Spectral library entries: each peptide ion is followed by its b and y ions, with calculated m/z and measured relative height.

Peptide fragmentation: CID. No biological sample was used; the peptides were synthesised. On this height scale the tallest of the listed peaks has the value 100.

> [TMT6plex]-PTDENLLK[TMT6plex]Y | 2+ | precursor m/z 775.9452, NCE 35
(428.27 6) b2
(539.34 28) y2
(543.30 100) b3
(652.42 19) y3
(672.34 17) b4
(685.41 92) b8^2
(765.51 7) y4
(786.38 11) b5
(879.55 20) y5
(899.47 22) b6
(1008.59 92) y6
(1012.55 26) b7
(1123.62 10) y7
(1224.67 5) y8

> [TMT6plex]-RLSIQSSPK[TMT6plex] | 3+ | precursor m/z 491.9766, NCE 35
(188.64 5) y1^2
(193.64 2) b1^2
(237.17 18) y2^2
(250.18 1) b2^2
(280.68 3) y3^2
(293.70 4) b3^2
(350.24 6) b4^2
(376.28 43) y1
(386.27 4) b1
(388.23 4) y5^2
(414.27 39) b5^2
(444.77 13) y6^2
(457.78 23) b6^2
(473.33 100) y2
(488.29 10) y7^2
(499.36 2) b2
(501.30 12) b7^2
(549.83 7) b8^2
(560.36 19) y3
(586.39 4) b3
(647.39 18) y4
(699.47 5) b4
(775.45 2) y5
(827.53 3) b5
(888.54 1) y6
(1001.59 2) b7

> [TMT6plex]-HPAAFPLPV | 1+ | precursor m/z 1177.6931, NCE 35
(367.23 14) b1
(425.28 6) y4
(464.28 1) b2
(535.32 13) b3
(572.34 3) y5
(606.36 35) b4
(753.42 100) b5
(811.47 44) y8
(850.48 6) b6
(963.56 67) b7
(1060.61 6) b8

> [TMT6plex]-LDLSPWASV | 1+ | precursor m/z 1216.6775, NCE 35
(343.25 5) b1
(458.28 42) b2
(559.29 3) y5
(571.37 36) b3
(646.32 1) y6
(658.40 100) b4
(755.45 3) b5
(874.43 1) y8
(941.53 44) b6
(1012.57 92) b7
(1099.60 67) b8

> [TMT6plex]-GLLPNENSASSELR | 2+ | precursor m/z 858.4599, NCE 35
(287.19 14) b1
(288.20 10) y2
(400.28 40) b2
(504.28 1) y4
(513.36 52) b3
(553.76 1) y10^2
(591.31 2) y5
(602.28 2) y11^2
(662.35 2) y6
(724.46 6) b5
(749.38 4) y7
(863.42 6) y8
(967.54 5) b7
(992.46 4) y9
(1054.57 4) b8
(1106.51 4) y10
(1125.61 5) b9
(1203.56 100) y11
(1212.64 3) b10
(1299.67 3) b11
(1316.64 17) y12
(1428.72 15) b12
(1429.73 10) y13
(1541.80 6) b13

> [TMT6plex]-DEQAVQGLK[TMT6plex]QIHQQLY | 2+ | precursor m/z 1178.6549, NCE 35
(345.20 6) b1
(474.24 6) b2
(602.30 14) b3
(673.34 18) b4
(688.34 10) y5
(714.42 6) b9^2
(728.93 4) y10^2
(772.40 24) b5
(778.45 20) b10^2
(834.99 22) b11^2
(842.49 6) y12^2
(900.46 29) b6
(903.52 45) b12^2
(929.48 6) y7
(942.04 4) y14^2
(957.48 10) b7
(967.55 61) b13^2
(1006.56 12) y15^2
(1031.58 100) b14^2
(1070.57 18) b8
(1088.12 71) b15^2
(1286.74 12) y8
(1399.83 6) y9
(1427.83 14) b9
(1456.85 20) y10
(1555.88 14) b10
(1584.91 6) y11
(1668.97 22) b11
(1683.97 4) y12
(1755.01 2) y13
(1806.03 6) b12
(1883.07 2) y14

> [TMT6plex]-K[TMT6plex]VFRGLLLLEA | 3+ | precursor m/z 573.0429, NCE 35
(495.34 3) b4^2
(516.32 3) y9^2
(558.35 3) y5
(580.39 3) b6^2
(636.93 23) b7^2
(693.47 90) b8^2
(750.02 100) b9^2
(814.54 26) b10^2

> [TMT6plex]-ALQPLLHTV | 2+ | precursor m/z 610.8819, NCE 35
(301.21 2) b1
(356.19 14) y3
(414.29 3) b2
(469.28 3) y4
(501.82 72) b7^2
(542.35 23) b3
(552.34 87) b8^2
(639.40 1) b4
(679.41 8) y6
(752.49 31) b5
(865.57 100) b6
(1002.63 3) b7

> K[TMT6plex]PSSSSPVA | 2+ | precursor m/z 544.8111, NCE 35
(286.18 27) y3
(358.71 1) b5^2
(373.21 4) y4
(402.23 5) b6^2
(450.75 14) b7^2
(455.32 9) b2
(460.24 2) y5
(500.29 100) b8^2
(629.38 2) b4
(634.30 2) y7
(716.41 6) b5
(803.45 44) b6